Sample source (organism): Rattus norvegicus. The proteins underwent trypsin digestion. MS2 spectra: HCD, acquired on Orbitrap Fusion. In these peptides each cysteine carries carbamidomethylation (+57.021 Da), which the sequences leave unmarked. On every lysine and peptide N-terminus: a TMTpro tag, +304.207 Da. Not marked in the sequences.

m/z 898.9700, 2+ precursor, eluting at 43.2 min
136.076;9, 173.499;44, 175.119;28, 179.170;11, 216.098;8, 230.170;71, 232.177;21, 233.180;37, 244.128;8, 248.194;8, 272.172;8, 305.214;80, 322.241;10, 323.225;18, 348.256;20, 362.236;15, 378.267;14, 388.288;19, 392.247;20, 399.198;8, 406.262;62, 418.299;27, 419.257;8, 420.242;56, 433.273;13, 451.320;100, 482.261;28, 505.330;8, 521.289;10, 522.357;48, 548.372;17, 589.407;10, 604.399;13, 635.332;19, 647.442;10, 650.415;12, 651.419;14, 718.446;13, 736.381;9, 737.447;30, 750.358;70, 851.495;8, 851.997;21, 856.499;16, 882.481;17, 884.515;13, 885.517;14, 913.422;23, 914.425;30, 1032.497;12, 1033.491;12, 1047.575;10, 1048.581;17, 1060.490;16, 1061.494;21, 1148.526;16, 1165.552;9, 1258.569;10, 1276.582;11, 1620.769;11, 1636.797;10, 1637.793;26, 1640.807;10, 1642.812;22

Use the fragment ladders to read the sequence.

Precursor m/z 898.9700 at 2+ works out to 1795.925 Da neutral mass.

y series read C-terminus first; origin at water plus a proton (19.018):
y1 451.320: +432.302 = K(+304.21)
y2 522.357: +71.037 = A
y3 650.415: +128.058 = Q
y4 737.447: +87.032 = S
y5 884.515: +147.068 = F
y6 1047.575: +163.060 = Y
Subtract the last y ion from the whole peptide (MH+): 749.36 = an unassigned stretch

Reading the b ions from the N-terminus, with a proton (1.007) as the start:
b1 420.242: +419.235 = D with the terminal +304.21
b2 521.289: +101.047 = T
b3 635.332: +114.043 = N
b4 750.358: +115.026 = D
b5 913.422: +163.064 = Y
b6 1060.490: +147.068 = F

Peptide match DTNDYFSQAK; calc. mass 1795.924 Da.

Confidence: very strong, 99%
Labelled peaks: 136.076 = Y immonium, 305.214 = whole tag, 392.247 = a1, 420.242 = b1, 451.320 = y1, 505.330 = y2-17, 521.289 = b2, 522.357 = y2, 635.332 = b3, 650.415 = y3, 737.447 = y4, 750.358 = b4, 884.515 = y5, 885.517 = y5+i, 913.422 = b5, 1032.497 = a6, 1033.491 = a6+i, 1047.575 = y6, 1060.490 = b6, 1061.494 = b6+i